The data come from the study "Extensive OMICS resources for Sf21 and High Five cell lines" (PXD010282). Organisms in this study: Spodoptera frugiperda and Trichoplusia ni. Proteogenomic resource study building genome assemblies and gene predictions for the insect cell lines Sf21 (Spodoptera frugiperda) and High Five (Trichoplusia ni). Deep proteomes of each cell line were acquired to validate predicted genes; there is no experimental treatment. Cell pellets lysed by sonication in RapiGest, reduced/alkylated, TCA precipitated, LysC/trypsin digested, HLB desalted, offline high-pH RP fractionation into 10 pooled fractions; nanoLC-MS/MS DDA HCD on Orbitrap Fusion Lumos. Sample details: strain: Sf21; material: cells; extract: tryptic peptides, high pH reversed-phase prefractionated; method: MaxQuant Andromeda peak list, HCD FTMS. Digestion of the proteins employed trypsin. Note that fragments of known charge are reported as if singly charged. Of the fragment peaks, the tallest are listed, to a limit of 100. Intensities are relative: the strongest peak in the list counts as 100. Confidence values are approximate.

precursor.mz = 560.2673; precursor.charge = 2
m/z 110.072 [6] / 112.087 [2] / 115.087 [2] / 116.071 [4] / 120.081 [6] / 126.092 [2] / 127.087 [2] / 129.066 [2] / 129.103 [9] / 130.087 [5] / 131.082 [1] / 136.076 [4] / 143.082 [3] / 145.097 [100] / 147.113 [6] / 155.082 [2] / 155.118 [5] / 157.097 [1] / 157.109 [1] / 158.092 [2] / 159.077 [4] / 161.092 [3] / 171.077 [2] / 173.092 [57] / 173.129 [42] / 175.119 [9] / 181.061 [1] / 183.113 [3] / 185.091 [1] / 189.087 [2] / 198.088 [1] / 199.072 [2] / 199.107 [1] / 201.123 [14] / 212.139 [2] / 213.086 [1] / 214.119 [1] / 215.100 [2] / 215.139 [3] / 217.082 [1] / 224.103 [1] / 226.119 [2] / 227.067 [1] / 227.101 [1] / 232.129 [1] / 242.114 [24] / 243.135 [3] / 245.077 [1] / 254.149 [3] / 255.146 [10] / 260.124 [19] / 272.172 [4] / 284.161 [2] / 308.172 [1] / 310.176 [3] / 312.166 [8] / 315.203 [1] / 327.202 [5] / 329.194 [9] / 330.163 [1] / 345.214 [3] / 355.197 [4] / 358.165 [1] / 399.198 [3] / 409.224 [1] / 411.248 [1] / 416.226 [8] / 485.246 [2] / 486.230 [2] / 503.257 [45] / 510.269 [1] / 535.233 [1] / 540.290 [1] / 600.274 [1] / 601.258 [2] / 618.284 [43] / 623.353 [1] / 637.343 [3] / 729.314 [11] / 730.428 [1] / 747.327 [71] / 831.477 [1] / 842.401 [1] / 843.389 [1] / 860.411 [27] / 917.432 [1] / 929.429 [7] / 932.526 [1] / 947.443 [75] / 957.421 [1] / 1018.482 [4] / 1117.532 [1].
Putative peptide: TASLEDSSGPR
Confidence: 0.99
Modifications: none
Molecular formula: C44H74N14O20
Calculated monoisotopic mass: 1118.5204 Da
Share of listed intensity explained: 84%
Measured neutral mass: 1118.520 Da
Residues the ladder does not order: none
What each peak is:
  112.087 R-NH3 immonium
  131.082 int. AS-CO
  145.097 a2
  155.082 b2-H2O
  157.109 y1-H2O
  158.092 y1-NH3
  159.077 int. AS
  173.092 b2
  173.129 int. SL-CO
  175.119 y1
  183.113 int. SL-H2O
  201.123 int. SL
  215.139 int. LE-CO
  217.082 int. ED-CO
  227.067 int. ED-H2O
  232.129 a3
  242.114 b3-H2O
  243.135 int. LE
  245.077 int. ED
  255.146 y2-NH3
  260.124 b3
  272.172 y2
  312.166 y3-NH3
  329.194 y3
  355.197 b4-H2O
  399.198 y4-NH3
  416.226 y4
  485.246 y5-H2O
  486.230 y5-NH3
  503.257 y5
  600.274 y6-H2O
  601.258 y6-NH3
  618.284 y6
  729.314 y7-H2O
  747.327 y7
  842.401 y8-H2O
  843.389 y8-NH3
  860.411 y8
  929.429 y9-H2O
  947.443 y9
  1018.482 y10